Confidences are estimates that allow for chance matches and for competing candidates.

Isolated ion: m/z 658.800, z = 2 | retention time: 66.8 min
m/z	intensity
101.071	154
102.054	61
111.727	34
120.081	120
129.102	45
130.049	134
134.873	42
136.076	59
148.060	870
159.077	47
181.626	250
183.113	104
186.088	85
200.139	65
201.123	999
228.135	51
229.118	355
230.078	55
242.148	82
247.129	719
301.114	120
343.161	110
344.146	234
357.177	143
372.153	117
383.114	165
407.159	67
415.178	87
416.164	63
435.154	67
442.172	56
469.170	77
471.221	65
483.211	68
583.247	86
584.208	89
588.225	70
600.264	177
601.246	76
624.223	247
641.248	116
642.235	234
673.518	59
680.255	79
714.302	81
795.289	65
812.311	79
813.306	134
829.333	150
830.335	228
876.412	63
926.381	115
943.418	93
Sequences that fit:
* DIDANANDLQVE (0.99)
Formula: C53H85N15O24; Monoisotopic mass: 1315.5892 Da; Backbone bonds with an ion: 8 of 11
Ions assigned:
101.071	154	imm(Q)
102.054	61	imm(E)
111.727	34	none
120.081	120	none
129.102	45	none
130.049	134	y1-H2O
134.873	42	none
136.076	59	none
148.060	870	y1
159.077	47	none
181.626	250	none
183.113	104	none
186.088	85	internal AN
200.139	65	internal QV-CO
201.123	999	a2
228.135	51	internal QV
229.118	355	b2
230.078	55	internal ND
242.148	82	internal LQ
247.129	719	y2
301.114	120	internal DAN
343.161	110	internal NDL
344.146	234	b3
357.177	143	y3-H2O
372.153	117	internal DANA
383.114	165	none
407.159	67	none
415.178	87	b4
416.164	63	none
435.154	67	none
442.172	56	none
469.170	77	none
471.221	65	internal NDLQ
483.211	68	none
583.247	86	none
584.208	89	none
588.225	70	none
600.264	177	b6
601.246	76	none
624.223	247	none
641.248	116	none
642.235	234	none
673.518	59	none
680.255	79	none
714.302	81	b7
795.289	65	none
812.311	79	b8-NH3
813.306	134	none
829.333	150	b8
830.335	228	none
876.412	63	none
926.381	115	none
943.418	93	none

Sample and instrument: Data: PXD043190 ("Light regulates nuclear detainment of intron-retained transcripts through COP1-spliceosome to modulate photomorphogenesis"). In terms of species, the sample is from Arabidopsis thaliana. Sample details: genotype: DCS2 overexpression (YFP tag); treatment: immunoprecipitation bait DCS2 (YFP tag). Digestion of the proteins employed trypsin. These are HCD spectra acquired on Orbitrap Fusion.